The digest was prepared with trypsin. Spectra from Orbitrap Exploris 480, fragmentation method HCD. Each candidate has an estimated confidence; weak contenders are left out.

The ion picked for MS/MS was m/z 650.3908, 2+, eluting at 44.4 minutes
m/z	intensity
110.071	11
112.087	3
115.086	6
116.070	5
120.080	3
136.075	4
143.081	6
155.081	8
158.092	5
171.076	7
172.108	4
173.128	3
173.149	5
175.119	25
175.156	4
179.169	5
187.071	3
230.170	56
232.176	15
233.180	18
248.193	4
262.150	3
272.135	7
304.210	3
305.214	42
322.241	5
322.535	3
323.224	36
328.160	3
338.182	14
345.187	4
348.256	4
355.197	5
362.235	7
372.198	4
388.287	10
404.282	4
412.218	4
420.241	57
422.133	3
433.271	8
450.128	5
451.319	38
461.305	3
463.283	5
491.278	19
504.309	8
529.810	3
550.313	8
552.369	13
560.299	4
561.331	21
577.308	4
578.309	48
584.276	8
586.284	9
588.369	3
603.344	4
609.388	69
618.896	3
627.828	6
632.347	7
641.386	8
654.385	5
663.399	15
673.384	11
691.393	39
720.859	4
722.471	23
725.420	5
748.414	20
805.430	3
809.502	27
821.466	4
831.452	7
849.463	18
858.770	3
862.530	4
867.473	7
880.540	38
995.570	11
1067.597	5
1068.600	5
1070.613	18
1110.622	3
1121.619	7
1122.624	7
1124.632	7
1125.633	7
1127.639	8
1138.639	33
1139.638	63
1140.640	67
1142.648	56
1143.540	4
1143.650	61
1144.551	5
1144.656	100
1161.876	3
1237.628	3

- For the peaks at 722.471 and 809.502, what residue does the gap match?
  gap=87.031; residue=serine (S); residue mass=87.032

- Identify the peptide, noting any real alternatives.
  1. (tmtpro)-DASIGTK(tmtpro) - 99%

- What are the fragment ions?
  y1 +K(tmtpro) 451.319
y2 +T 552.369
y3 +G 609.388
y4 +I 722.471
y5 +S 809.502
y6 +A 880.540
b1 +(tmtpro)-D 420.241
b2 +A 491.278
b3 +S 578.309
b4 +I 691.393
b5 +G 748.414
b6 +T 849.463
y6-18 862.530
b3-18 560.299
b4-18 673.384
b6-18 831.452
a2 463.283
a3 550.313
a4 663.399
a6 821.466
prec-18^2 641.386
intact tag 305.214

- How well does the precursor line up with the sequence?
  Calculated m/z: 650.3918; error: -1.6 ppm.

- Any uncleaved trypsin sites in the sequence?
  There are none.

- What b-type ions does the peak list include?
  b1, b2, b3, b4, b5 and b6.

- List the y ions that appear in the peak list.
  y1, y2, y3, y4, y5 and y6.